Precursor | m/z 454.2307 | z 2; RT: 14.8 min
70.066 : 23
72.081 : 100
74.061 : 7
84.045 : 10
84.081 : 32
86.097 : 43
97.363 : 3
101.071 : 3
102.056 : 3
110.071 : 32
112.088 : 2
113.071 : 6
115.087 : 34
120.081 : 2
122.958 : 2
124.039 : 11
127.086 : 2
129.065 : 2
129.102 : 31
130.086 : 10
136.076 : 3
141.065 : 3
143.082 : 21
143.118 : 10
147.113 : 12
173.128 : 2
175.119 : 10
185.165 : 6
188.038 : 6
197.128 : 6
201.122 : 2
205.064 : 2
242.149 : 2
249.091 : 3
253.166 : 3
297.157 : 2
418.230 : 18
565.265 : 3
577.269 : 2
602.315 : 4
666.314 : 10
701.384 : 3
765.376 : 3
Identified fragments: 70.066 Imm-P; 72.081 Imm-V; 74.061 Imm-T; 84.081 Imm-K-17; 115.087 a2; 129.102 y1-18; 130.086 y1-17; 143.082 b2; 147.113 y1; 173.128 internal-VT-28; 201.122 internal-VT; 242.149 b3; 249.091 internal-TM(ox); 418.230 y4; 565.265 y5; 602.315 y6-64; 666.314 y6; 701.384 y7-64; 765.376 y7
Rank 1: AAVTM(ox)PSSK
Confidence in the match: very high
Molecular formula: C37H66N10O14S | Calculated monoisotopic mass: 906.4481 Da | Mass error: -1.3 ppm | Intensity explained: 65% | Cleavages seen: 5 of 8 | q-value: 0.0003 | Protein: Small ribosomal subunit protein uS8 (rpsH, P0A7W9) | Protein's organism: Escherichia coli | Precursor neutral mass: 906.447 Da | Residues whose order the peaks leave open: P6-S8

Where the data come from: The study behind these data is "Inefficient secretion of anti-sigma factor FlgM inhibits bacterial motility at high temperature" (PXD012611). Sample from Escherichia coli. Experimental condition: run type: fraction series; material: cells; pool: peptides of all growth temperatures (37°C and 42°C); extract: high pH reversed-phase peptide fraction. Proteolytic enzyme: trypsin. Tandem mass spectra were obtained on Q Exactive.